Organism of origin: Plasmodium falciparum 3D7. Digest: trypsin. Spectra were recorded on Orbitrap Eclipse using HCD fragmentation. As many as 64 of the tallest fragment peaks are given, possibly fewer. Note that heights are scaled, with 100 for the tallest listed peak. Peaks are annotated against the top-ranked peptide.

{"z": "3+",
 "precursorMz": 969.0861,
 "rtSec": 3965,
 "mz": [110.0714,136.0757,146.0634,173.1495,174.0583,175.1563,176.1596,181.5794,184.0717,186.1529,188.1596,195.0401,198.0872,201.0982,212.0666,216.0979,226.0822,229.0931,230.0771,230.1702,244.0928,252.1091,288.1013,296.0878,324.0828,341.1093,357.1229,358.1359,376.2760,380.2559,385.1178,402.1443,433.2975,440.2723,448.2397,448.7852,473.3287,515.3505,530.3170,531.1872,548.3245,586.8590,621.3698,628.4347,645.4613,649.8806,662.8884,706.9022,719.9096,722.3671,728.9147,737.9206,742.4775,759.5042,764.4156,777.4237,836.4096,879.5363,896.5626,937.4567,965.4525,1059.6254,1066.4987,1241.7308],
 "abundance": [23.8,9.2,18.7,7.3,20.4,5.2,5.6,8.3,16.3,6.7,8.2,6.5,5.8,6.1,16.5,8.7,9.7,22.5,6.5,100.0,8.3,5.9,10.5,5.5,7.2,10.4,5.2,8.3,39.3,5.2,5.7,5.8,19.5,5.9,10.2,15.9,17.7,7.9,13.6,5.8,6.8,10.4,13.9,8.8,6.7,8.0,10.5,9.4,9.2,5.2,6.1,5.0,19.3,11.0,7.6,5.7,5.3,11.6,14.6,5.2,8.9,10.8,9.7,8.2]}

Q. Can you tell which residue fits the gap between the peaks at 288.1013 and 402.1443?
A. The residue mass of asparagine (N) is 114.0429, which matches the gap of 114.0430.

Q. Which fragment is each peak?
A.
mz,ion
110.0714,immonium H
136.0757,immonium Y
146.0634,a1
174.0583,b1
198.0872,internal-NT-H2O
201.0982,internal-NN-CO
216.0979,internal-NT
226.0822,internal-NE-H2O
229.0931,internal-NN
230.0771,internal-ND
230.1702,intact tag
244.0928,internal-NE
252.1091,internal-HN
288.1013,b2
358.1359,internal-NNE
376.2760,y1
380.2559,y4^2
385.1178,b3-NH3
402.1443,b3
440.2723,y5-NH3^2
448.7852,y5^2
515.3505,y2-NH3
530.3170,y6^2
531.1872,b4
586.8590,y7^2
621.3698,y8-H3PO4^2
628.4347,y3-NH3
645.4613,y3
728.9147,y10-H3PO4^2
742.4775,y4-NH3
759.5042,y4
879.5363,y5-NH3
896.5626,y5
1059.6254,y6
1241.7308,y8-H3PO4

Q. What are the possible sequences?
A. (ac)-MNNENTM(ox)NNDDNTS(ph)LYHNLRK(tmt)
Match probability: 98%
Competing matches: none